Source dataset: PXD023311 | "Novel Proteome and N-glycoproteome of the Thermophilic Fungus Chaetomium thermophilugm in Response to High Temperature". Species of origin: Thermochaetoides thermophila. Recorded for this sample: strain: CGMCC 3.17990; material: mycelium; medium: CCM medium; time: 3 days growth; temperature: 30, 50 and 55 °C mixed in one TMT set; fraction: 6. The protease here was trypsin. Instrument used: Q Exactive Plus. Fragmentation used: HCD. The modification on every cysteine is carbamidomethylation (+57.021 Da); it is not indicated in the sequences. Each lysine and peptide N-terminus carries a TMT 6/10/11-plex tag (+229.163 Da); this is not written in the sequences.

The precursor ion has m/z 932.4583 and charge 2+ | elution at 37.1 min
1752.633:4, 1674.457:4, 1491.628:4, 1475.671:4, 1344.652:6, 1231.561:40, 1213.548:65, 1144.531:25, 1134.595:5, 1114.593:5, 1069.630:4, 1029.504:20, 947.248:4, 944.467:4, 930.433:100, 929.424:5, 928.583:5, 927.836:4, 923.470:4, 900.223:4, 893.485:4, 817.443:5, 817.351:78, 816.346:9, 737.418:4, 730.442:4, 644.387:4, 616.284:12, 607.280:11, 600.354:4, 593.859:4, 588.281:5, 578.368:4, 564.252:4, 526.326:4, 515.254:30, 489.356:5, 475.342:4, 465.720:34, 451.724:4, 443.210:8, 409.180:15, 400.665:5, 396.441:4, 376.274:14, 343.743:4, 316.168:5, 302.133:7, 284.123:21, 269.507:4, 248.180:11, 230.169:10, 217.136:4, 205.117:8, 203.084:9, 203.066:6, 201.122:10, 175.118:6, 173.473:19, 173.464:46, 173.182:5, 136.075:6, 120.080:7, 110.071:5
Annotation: 205.117 -> y2 | 588.281 -> b3 | 817.351 -> b5 | 930.433 -> b6 | 1029.504 -> b7 | 1144.531 -> b8 | 1231.561 -> b9 | 1344.652 -> b10 | 1475.671 -> b11 | 1213.548 -> b9-H2O | 201.122 -> internal SI | 203.066 -> internal N[+0.9840]S | 203.084 -> internal MA | 284.123 -> internal VN[+0.9840]S-H2O | 302.133 -> internal VN[+0.9840]S | 316.168 -> internal IMA | 443.210 -> internal DIVN[+0.9840] | 230.169 -> whole tag
Match: ENDNDIVN[+0.9840]SIMALSV
Posterior probability: 99%
Modified residues: deamidation on N8
Molecular formula: C75[13C]4H131N18[15N]O30S
Error: -6.1 ppm
Matched intensity: 54%
Source protein: Nascent polypeptide-associated complex subunit alpha (CTHT_0014480, G0S1Q9)
Neutral mass: 1862.902 Da